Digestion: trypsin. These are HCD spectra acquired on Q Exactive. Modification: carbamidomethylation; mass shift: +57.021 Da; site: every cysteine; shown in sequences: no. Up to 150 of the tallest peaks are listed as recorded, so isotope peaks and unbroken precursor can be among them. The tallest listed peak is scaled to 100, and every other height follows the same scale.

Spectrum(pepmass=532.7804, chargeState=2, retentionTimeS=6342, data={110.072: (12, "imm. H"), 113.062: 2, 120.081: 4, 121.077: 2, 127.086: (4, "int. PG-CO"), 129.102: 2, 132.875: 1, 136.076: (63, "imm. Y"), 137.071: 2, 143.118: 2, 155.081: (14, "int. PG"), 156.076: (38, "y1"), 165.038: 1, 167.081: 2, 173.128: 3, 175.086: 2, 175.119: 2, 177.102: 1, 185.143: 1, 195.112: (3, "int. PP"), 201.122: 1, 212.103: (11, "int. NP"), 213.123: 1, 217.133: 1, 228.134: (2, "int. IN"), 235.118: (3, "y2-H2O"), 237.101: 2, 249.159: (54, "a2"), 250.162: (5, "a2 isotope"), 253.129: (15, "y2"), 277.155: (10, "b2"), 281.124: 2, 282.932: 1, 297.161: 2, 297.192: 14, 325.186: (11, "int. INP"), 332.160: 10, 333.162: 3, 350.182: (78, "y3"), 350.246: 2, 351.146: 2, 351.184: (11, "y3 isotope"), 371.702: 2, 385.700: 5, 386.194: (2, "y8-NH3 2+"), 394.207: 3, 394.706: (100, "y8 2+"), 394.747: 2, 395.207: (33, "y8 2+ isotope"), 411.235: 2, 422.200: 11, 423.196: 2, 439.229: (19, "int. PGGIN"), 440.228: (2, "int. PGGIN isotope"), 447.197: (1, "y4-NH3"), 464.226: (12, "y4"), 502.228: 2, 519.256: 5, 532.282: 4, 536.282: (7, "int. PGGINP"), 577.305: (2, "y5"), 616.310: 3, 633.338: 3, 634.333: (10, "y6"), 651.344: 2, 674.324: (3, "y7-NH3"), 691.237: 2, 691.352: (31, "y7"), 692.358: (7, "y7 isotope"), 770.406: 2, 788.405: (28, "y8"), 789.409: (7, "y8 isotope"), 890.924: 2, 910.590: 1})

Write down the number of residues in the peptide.
It has 10 residues.

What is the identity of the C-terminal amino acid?
Histidine [H].

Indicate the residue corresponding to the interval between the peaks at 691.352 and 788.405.
Gap: 97.053 | Match: proline (P) | Residue mass: 97.053

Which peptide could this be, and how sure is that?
{"YLPGGINPPH": 0.99}